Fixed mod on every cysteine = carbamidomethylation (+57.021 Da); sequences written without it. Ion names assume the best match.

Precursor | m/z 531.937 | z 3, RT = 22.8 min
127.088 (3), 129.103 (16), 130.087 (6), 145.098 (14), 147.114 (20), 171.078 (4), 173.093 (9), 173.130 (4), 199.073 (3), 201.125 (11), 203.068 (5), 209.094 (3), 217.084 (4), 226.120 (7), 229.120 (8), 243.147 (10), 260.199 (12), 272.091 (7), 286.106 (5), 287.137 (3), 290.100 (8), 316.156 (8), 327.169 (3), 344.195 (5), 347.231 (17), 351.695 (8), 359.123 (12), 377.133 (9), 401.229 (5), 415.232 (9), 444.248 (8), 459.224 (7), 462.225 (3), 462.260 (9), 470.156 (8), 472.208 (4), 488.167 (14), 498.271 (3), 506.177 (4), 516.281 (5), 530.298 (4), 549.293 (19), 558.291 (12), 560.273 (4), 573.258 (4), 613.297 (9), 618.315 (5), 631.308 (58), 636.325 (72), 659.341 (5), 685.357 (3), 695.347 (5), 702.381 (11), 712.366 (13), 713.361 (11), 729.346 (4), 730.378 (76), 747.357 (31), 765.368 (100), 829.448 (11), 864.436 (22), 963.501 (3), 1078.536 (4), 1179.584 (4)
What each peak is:
147.114 → y1
260.199 → y2
347.231 → y3
462.260 → y4
549.293 → y5
636.325 → y6
765.368 → y7
864.436 → y8
963.501 → y9
1078.536 → y10
1179.584 → y11
173.093 → b2
287.137 → b3
415.232 → b4
516.281 → b5
631.308 → b6
316.156 → b6(2+)
730.378 → b7
829.448 → b8
129.103 → y1-H2O
130.087 → y1-NH3
444.248 → y4-H2O
618.315 → y6-H2O
747.357 → y7-H2O
498.271 → b5-H2O
613.297 → b6-H2O
712.366 → b7-H2O
145.098 → a2
702.381 → a7
173.130 → int SI-CO
199.073 → int TD-H2O
201.125 → int SI
203.068 → int SD
217.084 → int TD
229.120 → int VE
243.147 → int NK
272.091 → int SSD-H2O
290.100 → int SSD
344.195 → int TNK
377.133 → int SSDS
459.224 → int NKTD
Peptide: ATNKTDVVESSDSIK (almost certain, 99%)
Mods: none
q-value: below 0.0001
Protein: Venom dipeptidyl peptidase 4 (LOC113501552, A0A7E5WD01)
Neutral mass: 1592.789 Da
Residues whose order the peaks leave open: A1-T2

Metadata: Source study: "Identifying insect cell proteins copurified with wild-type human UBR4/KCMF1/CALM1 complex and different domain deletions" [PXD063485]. In terms of species, the sample is from Trichoplusia ni. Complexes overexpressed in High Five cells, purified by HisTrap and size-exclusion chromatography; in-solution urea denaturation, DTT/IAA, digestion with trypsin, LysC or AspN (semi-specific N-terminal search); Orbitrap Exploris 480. Conditions of this sample: strain: High Five cells; material: purified recombinant human UBR4/KCMF1/CALM1 complex with copurified insect proteins; extract: HisTrap affinity and size-exclusion purification. Cleaved with trypsin. Spectra were recorded on Orbitrap Exploris 480 using HCD fragmentation.